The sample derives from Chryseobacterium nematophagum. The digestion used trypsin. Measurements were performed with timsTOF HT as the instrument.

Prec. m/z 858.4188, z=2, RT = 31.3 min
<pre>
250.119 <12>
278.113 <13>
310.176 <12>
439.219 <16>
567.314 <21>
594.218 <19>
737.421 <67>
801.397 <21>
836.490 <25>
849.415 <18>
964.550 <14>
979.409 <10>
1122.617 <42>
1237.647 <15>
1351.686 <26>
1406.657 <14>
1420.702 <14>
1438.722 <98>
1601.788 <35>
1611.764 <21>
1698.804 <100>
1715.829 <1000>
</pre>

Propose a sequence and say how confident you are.
NYSNDGTQVGLKEYK, probability 0.99

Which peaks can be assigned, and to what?
310.176 -> y2, 439.219 -> y3, 567.314 -> y4, 737.421 -> y6, 836.490 -> y7, 964.550 -> y8, 1122.617 -> y10, 1237.647 -> y11, 1351.686 -> y12, 1438.722 -> y13, 1601.788 -> y14, 801.397 -> y14^2, 278.113 -> b2, 594.218 -> b5, 979.409 -> b9, 1406.657 -> b13, 1420.702 -> y13-18, 250.119 -> a2, 849.415 -> precursor-18^2, 1715.829 -> precursor

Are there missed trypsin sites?
The number of missed sites is 1: after K12.

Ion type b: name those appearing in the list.
b2, b5, b9 and b13.

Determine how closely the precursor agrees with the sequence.
The error is +4.0 ppm relative to the theoretical m/z of 858.4154.

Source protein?
RHS repeat protein (D1631_08405, A0A3M7TEC9), residues 566 to 580; number of other genes with the same peptide: 1.